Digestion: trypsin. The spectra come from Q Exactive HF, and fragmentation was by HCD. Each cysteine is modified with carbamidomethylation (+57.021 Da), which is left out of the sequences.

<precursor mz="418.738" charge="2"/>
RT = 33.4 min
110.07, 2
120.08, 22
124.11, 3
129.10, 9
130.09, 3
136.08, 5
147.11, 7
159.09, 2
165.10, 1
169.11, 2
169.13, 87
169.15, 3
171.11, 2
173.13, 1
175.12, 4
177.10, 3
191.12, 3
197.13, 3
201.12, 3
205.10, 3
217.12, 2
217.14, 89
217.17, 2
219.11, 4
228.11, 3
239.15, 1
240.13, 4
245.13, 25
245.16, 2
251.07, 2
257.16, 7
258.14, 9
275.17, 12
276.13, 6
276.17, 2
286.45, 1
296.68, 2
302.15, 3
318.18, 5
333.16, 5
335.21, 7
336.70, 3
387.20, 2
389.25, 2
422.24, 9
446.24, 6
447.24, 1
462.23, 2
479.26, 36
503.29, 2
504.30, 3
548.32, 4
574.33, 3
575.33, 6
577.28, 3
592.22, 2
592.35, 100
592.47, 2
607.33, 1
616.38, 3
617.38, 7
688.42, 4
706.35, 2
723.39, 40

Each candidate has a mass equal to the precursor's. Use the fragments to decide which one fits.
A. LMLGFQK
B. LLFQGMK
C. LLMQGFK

The answer is A.

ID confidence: confident
Annotated peaks:
y1	147.11
y2	275.17
y3	422.24
y4	479.26
y4++	240.13
y5	592.35
y5++	296.68
y6	723.39
b2	245.13
y1-H2O	129.10
y1-NH3	130.09
y2-H2O	257.16
y2-NH3	258.14
y4-NH3	462.23
y5-NH3	575.33
a2	217.14
int(LG)	171.11
int(GF-CO)	177.10
int(GF)	205.10
int(FQ)	276.13
int(MLG)	302.15
int(LGF)	318.18
int(GFQ)	333.16
int(LGFQ)	446.24
Imm-F	120.08